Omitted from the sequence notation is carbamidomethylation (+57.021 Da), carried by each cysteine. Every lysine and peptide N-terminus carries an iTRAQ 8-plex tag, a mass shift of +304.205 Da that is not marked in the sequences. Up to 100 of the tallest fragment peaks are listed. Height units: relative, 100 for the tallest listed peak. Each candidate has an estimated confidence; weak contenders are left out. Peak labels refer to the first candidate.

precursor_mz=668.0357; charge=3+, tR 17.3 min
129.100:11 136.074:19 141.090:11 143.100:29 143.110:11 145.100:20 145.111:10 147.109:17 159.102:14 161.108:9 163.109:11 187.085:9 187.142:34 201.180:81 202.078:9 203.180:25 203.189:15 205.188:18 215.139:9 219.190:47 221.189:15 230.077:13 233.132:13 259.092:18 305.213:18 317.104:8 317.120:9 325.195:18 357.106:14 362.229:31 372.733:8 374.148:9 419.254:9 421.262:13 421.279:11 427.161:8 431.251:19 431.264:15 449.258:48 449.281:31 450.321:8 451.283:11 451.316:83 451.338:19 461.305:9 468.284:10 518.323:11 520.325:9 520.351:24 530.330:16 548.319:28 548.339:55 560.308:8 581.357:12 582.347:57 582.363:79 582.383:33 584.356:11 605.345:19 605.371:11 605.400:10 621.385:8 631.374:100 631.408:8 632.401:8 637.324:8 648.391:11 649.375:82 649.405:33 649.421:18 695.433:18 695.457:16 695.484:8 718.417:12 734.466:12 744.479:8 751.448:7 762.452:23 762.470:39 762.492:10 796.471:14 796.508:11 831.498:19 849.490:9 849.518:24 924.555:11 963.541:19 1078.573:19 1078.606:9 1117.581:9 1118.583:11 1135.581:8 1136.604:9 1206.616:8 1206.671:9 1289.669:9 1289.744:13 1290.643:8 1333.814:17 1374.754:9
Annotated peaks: y1 451.316 | y2 582.363 | y3 695.433 | y4 796.471 | y6 924.555 | b1 362.229 | b2 449.258 | b3 548.339 | b4 649.375 | b5 762.470 | b6 849.490 | b7 963.541 | b8 1078.573 | b9 1135.581 | b10 1206.616 | y5-H2O 849.518 | y8-NH3 1136.604 | b2-H2O 431.251 | b3-H2O 530.330 | b4-H2O 631.374 | b6-H2O 831.498 | b9-H2O 1117.581 | b9-NH3 1118.583 | b11-H2O 1289.669 | b11-NH3 1290.643 | a2 421.279 | a4 621.385 | a5 734.466 | tag ion 305.213
Leading candidate: GSVTISNDGATIMK (0.99)
Modified residues: only the fixed ones
Precursor error: -8.6 ppm
Matched intensity: 41%
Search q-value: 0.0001

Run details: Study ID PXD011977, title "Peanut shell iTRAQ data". The sample was taken from Arachis hypogaea. Sample conditions: run type: fraction series; material: shell; extract: high-pH reversed-phase peptide fraction; itraq channels: mixed treatment conditions. The peptides come from proteins digested with trypsin. Run on TripleTOF 5600.